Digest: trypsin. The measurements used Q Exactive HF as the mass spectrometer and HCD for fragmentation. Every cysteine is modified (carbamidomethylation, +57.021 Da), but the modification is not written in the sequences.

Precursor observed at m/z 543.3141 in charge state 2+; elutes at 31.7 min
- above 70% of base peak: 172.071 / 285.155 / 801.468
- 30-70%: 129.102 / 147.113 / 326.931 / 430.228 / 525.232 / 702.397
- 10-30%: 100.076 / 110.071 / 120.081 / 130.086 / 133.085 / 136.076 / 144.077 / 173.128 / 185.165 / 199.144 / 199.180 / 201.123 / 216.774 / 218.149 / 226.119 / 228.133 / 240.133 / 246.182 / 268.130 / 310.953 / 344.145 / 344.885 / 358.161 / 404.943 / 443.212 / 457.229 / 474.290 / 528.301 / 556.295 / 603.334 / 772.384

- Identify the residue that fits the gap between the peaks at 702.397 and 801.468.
  The difference is 99.071, which corresponds to valine (V), residue mass 99.068.

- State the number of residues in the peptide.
  The peptide has 10 residues.

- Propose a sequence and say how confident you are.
  NGIVVEDIVK, almost certain

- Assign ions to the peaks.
  172.071 -> b2; 285.155 -> b3; 801.468 -> y7; 129.102 -> y1-H2O; 702.397 -> y6; 147.113 -> y1; 443.212 -> VVED internal; 603.334 -> y5; 457.229 -> VEDI internal; 344.145 -> VED internal; 268.130 -> b3-NH3; 144.077 -> a2; 130.086 -> y1-NH3; 246.182 -> y2; 199.144 -> VV internal; 474.290 -> y4; 358.161 -> EDI internal

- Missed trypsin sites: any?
  None were missed.

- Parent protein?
  Plectin/eS10 N-terminal domain-containing protein (H312_01293, A0A059F2F8), residues 20 to 29.